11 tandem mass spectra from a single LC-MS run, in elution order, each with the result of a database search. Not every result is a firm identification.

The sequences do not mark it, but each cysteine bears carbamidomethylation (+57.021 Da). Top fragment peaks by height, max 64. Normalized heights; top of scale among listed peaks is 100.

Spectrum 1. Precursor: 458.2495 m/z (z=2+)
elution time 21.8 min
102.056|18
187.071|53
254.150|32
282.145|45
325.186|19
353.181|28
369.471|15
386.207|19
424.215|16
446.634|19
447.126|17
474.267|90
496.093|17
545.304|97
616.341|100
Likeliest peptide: EGLAAAQQK
Confidence: strong, 90%
PTMs: none
Chemical formula: C38H66N12O14
Bond coverage: 4 of 8
From protein: ATP synthase F(1) complex subunit delta, mitochondrial (BV898_02874, A0A1W0X6I1)
Residues: 125-133
Measured neutral mass: 914.484 Da
Peak identities:
ion	m/z
a1	102.06
b2	187.07
b3-H2O	282.15
b4-H2O	353.18
y3-NH3	386.21
b5-H2O	424.22
y4	474.27
y5	545.30
y6	616.34

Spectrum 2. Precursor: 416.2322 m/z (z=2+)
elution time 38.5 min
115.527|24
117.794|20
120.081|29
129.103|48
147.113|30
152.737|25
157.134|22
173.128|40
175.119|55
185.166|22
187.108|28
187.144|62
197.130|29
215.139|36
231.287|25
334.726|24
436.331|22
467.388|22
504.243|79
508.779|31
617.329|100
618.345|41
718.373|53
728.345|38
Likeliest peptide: no confident match
Measured neutral mass: 830.450 Da

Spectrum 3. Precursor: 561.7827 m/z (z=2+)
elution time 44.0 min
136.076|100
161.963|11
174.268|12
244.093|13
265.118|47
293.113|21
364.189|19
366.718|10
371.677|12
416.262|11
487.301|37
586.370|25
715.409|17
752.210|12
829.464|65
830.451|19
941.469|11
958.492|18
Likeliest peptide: none found
Measured neutral mass: 1121.551 Da

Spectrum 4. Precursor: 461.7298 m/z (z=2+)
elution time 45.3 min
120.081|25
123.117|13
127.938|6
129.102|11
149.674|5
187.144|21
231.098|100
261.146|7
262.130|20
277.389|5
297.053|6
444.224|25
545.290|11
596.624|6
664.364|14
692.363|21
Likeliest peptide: unassigned
Measured neutral mass: 921.445 Da

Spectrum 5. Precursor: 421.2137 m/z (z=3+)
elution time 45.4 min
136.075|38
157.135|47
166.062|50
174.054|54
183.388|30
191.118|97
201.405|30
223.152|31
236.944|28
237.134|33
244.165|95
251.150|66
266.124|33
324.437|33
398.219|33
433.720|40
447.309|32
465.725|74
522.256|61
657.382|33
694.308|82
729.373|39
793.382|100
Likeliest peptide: AFLHVSDTM[+15.9949]PK
Confidence: strong, 95%
PTMs: oxidation on M9
Chemical formula: C56H88N14O17S
Bond coverage: 5 of 10
From protein: Uncharacterized protein (BV898_06185, A0A1W0WXJ5)
Residues: 92-102
Measured neutral mass: 1260.619 Da
Peak identities:
ion	m/z
a2	191.12
HV internal	237.13
y2	244.17
LH internal	251.15
FLH internal	398.22
y8-CH4SO 2+	433.72
y8 2+	465.73
y9 2+	522.26
y6	694.31
y7-CH4SO	729.37
y7	793.38

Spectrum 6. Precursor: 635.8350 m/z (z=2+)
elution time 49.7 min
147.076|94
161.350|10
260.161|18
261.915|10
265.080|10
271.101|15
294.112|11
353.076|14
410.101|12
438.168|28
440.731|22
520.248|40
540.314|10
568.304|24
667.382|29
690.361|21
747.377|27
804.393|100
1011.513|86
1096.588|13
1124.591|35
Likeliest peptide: unidentified
Measured neutral mass: 1269.655 Da

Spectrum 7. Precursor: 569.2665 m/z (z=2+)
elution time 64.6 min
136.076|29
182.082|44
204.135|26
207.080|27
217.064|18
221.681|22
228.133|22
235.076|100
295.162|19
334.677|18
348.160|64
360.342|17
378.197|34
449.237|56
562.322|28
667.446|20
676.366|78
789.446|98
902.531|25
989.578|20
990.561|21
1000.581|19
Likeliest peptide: not identified
Measured neutral mass: 1136.518 Da
Seems to contain ions of: M[+15.9949]SLLNIASSGK [z=2] - y2 204.14, b2 235.08, b3 348.16, y4 378.20, y5 449.24, y6 562.32, y7 676.37, y8 789.45, y9 902.53

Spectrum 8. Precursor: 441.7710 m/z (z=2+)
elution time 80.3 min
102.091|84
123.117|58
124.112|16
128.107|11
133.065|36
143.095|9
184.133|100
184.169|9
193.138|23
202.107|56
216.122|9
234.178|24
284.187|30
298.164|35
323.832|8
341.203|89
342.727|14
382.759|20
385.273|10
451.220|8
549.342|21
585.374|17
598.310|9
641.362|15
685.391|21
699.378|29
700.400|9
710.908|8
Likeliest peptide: no reliable match
Measured neutral mass: 881.527 Da

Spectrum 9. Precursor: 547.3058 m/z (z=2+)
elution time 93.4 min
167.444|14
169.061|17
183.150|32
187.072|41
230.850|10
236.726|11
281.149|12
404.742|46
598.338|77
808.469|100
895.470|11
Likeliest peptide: EGVPIFYIR
Confidence: moderate, 80%
Measured neutral mass: 1092.597 Da
Peak identities:
ion	m/z
b2-H2O	169.06
b2	187.07
y6 2+	404.74
y4	598.34
y6	808.47

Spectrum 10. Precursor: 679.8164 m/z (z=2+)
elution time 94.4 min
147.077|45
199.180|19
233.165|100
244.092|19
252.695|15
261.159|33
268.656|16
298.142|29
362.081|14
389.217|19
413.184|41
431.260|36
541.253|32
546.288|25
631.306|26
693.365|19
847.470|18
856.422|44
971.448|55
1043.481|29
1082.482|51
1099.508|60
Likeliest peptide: not identified
Measured neutral mass: 1357.618 Da

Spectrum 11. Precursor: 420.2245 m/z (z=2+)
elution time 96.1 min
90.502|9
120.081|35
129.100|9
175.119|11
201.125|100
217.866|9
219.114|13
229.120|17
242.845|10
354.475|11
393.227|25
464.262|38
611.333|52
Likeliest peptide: DLFAFAR
Confidence: moderate, 80%
Measured neutral mass: 838.434 Da
Peak identities:
ion	m/z
imm. F	120.08
y1	175.12
a2	201.13
FA internal	219.11
b2	229.12
y3	393.23
y4	464.26
y5	611.33

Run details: The study's record names Ramazzottius varieornatus and Hypsibius exemplaris. Sample conditions: material: storage cells; treatment: starved 48 h. Digestion of the proteins employed trypsin. Fragmentation: HCD; instrument: Orbitrap Exploris 480.